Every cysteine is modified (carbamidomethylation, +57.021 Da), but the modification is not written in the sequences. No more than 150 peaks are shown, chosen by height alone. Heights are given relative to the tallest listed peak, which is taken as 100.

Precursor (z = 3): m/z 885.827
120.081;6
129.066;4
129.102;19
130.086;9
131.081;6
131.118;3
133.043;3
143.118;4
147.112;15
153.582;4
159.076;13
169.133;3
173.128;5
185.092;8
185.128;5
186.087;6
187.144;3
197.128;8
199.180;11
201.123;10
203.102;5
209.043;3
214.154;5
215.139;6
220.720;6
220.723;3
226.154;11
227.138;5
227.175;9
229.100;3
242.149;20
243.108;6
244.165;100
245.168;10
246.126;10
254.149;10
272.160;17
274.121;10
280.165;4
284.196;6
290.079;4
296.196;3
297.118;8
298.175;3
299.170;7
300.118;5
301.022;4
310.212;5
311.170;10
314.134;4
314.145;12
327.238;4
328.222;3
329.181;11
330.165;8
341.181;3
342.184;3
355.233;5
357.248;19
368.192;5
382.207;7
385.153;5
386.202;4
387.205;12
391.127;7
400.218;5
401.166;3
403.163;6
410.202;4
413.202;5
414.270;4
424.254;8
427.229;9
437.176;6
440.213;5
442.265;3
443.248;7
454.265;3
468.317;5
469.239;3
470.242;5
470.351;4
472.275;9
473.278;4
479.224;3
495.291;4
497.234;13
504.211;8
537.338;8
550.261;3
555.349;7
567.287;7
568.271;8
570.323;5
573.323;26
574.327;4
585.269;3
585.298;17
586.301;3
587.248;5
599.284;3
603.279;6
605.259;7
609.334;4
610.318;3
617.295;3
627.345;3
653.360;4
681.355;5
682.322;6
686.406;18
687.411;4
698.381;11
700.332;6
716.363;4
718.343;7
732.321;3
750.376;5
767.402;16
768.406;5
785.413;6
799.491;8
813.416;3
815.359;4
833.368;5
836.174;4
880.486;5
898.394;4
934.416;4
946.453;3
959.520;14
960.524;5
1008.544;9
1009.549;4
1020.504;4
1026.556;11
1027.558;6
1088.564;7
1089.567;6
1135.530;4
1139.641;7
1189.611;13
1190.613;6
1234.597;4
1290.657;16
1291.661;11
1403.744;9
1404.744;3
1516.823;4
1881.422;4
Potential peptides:
#1 SALQNAISIAGILLTTECIITDIPK: 99%
Modified residues: only the fixed ones
Monoisotopic mass: 2654.4565 Da
Intensity explained: 73%
Bond coverage: 20 of 24
Fragment assignments: 147.112 (y1); 244.165 (y2); 357.248 (y3); 472.275 (y4); 573.323 (y5); 686.406 (y6); 799.491 (y7); 959.520 (y8); 1088.564 (y9); 1189.611 (y10); 1290.657 (y11); 1403.744 (y12); 1516.823 (y13); 159.076 (b2); 272.160 (b3); 400.218 (b4); 585.298 (b6); 698.381 (b7); 785.413 (b8); 1026.556 (b11); 1139.641 (b12); 129.102 (y1-H2O); 130.086 (y1-NH3); 226.154 (y2-H2O); 227.138 (y2-NH3); 454.265 (y4-H2O); 254.149 (b3-H2O); 382.207 (b4-H2O); 497.234 (b5-NH3); 567.287 (b6-H2O); 568.271 (b6-NH3); 681.355 (b7-NH3); 767.402 (b8-H2O); 880.486 (b9-H2O); 1008.544 (b11-H2O); 131.081 (a2); 129.066 (internal AG); 173.128 (internal IS-CO); 185.092 (internal TT-H2O); 185.128 (internal AL); 186.087 (internal NA); 187.144 (internal LT-CO); 197.128 (internal LT-H2O); 199.180 (internal IL-CO); 201.123 (internal IS); 203.102 (internal TT); 214.154 (internal LQ-CO); 215.139 (internal LT); 227.175 (internal IL); 242.149 (internal LQ); 243.108 (internal QN); 246.126 (internal CI-CO); 274.121 (internal CI); 284.196 (internal GIL); 290.079 (internal EC); 299.170 (internal NAI); 310.212 (internal LLT-H2O); 314.145 (internal QNA); 328.222 (internal LLT); 329.181 (internal SIAG); 330.165 (internal ITD); 355.233 (internal IAGI); 385.153 (internal ECI-H2O); 386.202 (internal NAIS); 387.205 (internal CII); 391.127 (internal TEC); 403.163 (internal ECI); 427.229 (internal ALQN); 443.248 (internal IITD); 504.211 (internal TECI); 133.043 (imm. C(cam)); 245.168 (y2+i); 473.278 (y4+i); 574.327 (y5+i); 586.301 (b6+i); 687.411 (y6+i); 768.406 (b8-H2O+i); 960.524 (y8+i); 1009.549 (b11-H2O+i); 1027.558 (b11+i); 1089.567 (y9+i); 1190.613 (y10+i); 1291.661 (y11+i); 1404.744 (y12+i)

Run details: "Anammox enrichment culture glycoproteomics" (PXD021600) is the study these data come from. Species in the dataset: Candidatus Kuenenia stuttgartensis and Candidatus Brocadia sapporoensis. The sample: material: enrichment culture biomass. Digestion protease: trypsin. Fragmentation: HCD; instrument: Q Exactive.